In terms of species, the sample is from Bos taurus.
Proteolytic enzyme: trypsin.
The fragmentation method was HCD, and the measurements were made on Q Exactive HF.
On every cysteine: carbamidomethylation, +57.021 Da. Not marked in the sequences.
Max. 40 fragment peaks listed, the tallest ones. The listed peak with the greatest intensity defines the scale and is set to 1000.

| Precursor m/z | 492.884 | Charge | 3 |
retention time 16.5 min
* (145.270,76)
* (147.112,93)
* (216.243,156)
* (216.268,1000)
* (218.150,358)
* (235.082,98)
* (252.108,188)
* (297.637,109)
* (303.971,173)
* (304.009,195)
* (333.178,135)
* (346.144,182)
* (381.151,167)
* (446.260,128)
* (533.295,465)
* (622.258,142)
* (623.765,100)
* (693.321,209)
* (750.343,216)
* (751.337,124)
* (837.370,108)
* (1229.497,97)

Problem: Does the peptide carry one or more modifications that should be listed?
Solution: None.

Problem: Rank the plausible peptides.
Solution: NHETGTSGCSIDAK
Conf.: almost certain
Close rivals: none

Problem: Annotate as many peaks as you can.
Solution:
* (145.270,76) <?>
* (147.112,93) <y1>
* (216.243,156) <?>
* (216.268,1000) <?>
* (218.150,358) <y2>
* (235.082,98) <b2-17>
* (252.108,188) <b2>
* (297.637,109) <?>
* (303.971,173) <?>
* (304.009,195) <?>
* (333.178,135) <y3>
* (346.144,182) <?>
* (381.151,167) <b3>
* (446.260,128) <y4>
* (533.295,465) <y5>
* (622.258,142) <b6-18>
* (623.765,100) <?>
* (693.321,209) <y6>
* (750.343,216) <y7>
* (751.337,124) <?>
* (837.370,108) <y8>
* (1229.497,97) <?>

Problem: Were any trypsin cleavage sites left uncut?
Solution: No missed cleavages.

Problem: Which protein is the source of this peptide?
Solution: Centrosomal protein of 170 kDa (CEP170, A0A3Q1MBV9), residues 204 to 217.

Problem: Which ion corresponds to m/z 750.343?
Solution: m/z 750.343, ion y7, the last 7 residues (GCSIDAK), charge 1+.

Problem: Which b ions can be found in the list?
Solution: b2 and b3.